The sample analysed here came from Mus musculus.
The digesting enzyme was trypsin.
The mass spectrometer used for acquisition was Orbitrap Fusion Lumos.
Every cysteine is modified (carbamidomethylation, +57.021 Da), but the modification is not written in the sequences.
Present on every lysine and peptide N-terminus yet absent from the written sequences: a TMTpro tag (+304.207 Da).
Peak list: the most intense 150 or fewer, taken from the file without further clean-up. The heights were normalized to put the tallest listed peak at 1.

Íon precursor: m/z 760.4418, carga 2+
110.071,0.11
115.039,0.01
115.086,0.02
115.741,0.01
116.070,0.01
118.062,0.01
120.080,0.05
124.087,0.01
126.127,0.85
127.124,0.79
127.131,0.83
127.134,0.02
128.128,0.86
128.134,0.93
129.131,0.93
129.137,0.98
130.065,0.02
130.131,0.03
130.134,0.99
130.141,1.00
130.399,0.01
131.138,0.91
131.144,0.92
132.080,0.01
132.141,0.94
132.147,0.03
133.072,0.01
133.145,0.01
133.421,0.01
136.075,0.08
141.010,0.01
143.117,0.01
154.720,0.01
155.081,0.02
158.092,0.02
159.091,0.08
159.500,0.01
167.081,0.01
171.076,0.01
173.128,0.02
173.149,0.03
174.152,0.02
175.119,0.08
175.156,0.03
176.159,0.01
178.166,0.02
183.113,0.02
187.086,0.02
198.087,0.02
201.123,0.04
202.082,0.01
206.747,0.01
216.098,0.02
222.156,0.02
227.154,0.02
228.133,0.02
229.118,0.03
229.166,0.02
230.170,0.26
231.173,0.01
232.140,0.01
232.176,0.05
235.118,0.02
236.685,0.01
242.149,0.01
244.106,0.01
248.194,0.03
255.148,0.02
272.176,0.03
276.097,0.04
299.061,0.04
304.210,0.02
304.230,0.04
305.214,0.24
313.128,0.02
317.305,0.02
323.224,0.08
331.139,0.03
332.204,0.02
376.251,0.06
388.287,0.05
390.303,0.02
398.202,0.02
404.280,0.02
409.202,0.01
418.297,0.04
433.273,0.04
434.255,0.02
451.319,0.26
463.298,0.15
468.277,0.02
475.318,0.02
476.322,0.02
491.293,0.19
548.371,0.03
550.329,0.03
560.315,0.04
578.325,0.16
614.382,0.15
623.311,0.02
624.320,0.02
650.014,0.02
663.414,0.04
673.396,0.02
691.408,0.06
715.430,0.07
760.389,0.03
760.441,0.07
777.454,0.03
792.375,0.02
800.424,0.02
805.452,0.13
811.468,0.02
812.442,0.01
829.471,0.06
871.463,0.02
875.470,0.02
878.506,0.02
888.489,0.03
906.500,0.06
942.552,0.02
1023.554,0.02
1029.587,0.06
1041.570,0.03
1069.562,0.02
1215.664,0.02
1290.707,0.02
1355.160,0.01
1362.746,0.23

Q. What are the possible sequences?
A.
- WSLNTYK	confident

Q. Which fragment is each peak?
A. y1+ = 451.32 | y2+ = 614.38 | y3+ = 715.43 | y4+ = 829.47 | y5+ = 942.55 | y6+ = 1029.59 | b1+ = 491.29 | b2+ = 578.33 | b3+ = 691.41 | b4+ = 805.45 | b5+ = 906.50 | b6+ = 1069.56 | y4-H2O+ = 811.47 | y4-NH3+ = 812.44 | b2-H2O+ = 560.32 | b3-H2O+ = 673.40 | b5-H2O+ = 888.49 | a1+ = 463.30 | a2+ = 550.33 | a3+ = 663.41 | a4+ = 777.45 | a5+ = 878.51 | a6+ = 1041.57 | parent++ = 760.44 | int SL-CO = 173.13 | int SL-H2O = 183.11 | int NT-H2O = 198.09 | int SL = 201.12 | int NT = 216.10 | int LN = 228.13 | immonium Y = 136.08 | immonium W = 159.09 | intact tag = 305.21 | reporter = 126.13 | reporter = 127.12 | reporter = 127.13 | reporter = 127.13 | reporter = 128.13 | reporter = 128.13 | reporter = 129.13 | reporter = 129.14 | reporter = 130.13 | reporter = 130.13 | reporter = 130.14 | reporter = 131.14 | reporter = 131.14 | reporter = 132.14 | reporter = 132.15 | reporter = 133.15

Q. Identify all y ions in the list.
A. y1, y2, y3, y4, y5 and y6.

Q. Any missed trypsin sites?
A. There are none.

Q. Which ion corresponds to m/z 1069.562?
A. What appears at m/z 1069.562 is b6+, namely the first 6 residues (WSLNTY), charge 1+.

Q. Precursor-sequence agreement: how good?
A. The calculated value is m/z 760.4419, and the resulting error is -0.1 ppm.